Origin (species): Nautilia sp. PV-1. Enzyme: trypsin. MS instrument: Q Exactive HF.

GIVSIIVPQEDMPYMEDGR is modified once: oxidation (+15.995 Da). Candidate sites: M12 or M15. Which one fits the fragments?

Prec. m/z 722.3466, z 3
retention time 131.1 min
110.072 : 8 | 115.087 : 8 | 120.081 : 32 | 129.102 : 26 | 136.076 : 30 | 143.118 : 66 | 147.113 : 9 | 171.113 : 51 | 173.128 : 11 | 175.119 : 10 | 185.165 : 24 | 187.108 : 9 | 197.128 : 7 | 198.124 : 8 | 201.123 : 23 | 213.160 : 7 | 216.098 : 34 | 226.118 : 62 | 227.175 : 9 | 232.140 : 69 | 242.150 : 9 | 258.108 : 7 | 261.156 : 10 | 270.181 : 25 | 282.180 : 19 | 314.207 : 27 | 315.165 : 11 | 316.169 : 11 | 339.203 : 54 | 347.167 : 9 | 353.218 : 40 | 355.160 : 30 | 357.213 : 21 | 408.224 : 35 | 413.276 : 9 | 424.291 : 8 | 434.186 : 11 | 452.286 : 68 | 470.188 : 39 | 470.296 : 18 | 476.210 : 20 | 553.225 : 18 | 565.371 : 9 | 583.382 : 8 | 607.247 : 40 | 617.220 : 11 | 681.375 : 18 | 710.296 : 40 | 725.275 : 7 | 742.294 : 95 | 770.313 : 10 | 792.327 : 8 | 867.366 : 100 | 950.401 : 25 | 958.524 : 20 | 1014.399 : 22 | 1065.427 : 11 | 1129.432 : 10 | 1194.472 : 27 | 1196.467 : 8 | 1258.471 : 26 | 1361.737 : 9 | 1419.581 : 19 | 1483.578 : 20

Checked against y7(2+) at 434.186, y5 at 607.247 and y7 at 867.366: M12 fits, no fit for M15. The site is M12, that is, GIVSIIVPQEDM[Oxidation]PYMEDGR.

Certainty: 0.99
Fragment assignments:
175.119: y1 +R
232.140: y2 +G
347.167: y3 +D
476.210: y4 +E
607.247: y5 +M
770.313: y6 +Y
867.366: y7 +P
434.186: y7(2+)
1014.399: y8 +M[Oxidation]
1129.432: y9 +D
1258.471: y10 +E
1483.578: y12 +PQ
742.294: y12(2+)
171.113: b2 +GI
270.181: b3 +V
357.213: b4 +S
470.296: b5 +I
583.382: b6 +I
950.401: y8-CH4SO
1065.427: y9-CH4SO
1194.472: y10-CH4SO
1419.581: y12-CH4SO
710.296: y12-CH4SO(2+)
339.203: b4-H2O
452.286: b5-H2O
565.371: b6-H2O
143.118: a2
173.128: int SI-CO
185.165: int IV-CO
187.108: int VS
197.128: int VP
198.124: int PQ-CO
201.123: int SI
213.160: int IV
226.118: int PQ
227.175: int II
258.108: int QE
314.207: int SII
355.160: int PQE
413.276: int IVSI
470.188: int PQED
617.220: int PQEDM[Oxidation]
136.076: Imm-Y